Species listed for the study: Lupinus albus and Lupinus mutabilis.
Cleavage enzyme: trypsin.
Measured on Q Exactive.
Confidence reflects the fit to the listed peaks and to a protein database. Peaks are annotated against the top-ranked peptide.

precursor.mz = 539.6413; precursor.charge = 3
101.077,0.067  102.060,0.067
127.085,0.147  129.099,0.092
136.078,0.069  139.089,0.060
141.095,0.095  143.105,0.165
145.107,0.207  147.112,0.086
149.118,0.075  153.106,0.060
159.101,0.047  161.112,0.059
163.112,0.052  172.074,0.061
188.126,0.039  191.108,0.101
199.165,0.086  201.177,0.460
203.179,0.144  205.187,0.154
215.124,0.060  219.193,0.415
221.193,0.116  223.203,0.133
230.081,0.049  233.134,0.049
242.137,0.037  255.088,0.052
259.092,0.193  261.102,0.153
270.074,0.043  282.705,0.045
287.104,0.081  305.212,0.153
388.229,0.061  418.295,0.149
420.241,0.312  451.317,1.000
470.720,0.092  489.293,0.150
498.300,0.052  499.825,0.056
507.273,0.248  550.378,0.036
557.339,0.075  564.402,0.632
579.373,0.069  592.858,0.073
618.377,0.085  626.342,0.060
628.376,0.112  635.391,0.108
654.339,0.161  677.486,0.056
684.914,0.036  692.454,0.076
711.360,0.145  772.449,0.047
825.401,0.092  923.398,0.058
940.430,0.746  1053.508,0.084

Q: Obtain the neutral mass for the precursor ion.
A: With 1.00728 as the proton mass, (m/z − 1.00728) × 3 = 1615.902 Da.

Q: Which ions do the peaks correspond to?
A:
282.705: y2++
305.212: cleaved tag
420.241: b1
451.317: y1
507.273: b2
564.402: y2
626.342: a3
654.339: b3
677.486: y3
711.360: b4
825.401: b5
923.398: b6-NH3
940.430: b6
1053.508: b7

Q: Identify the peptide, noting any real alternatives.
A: [iTRAQ8plex]-DSFGNDIIK[iTRAQ8plex]
Reliability: high
Lower-ranked matches: none found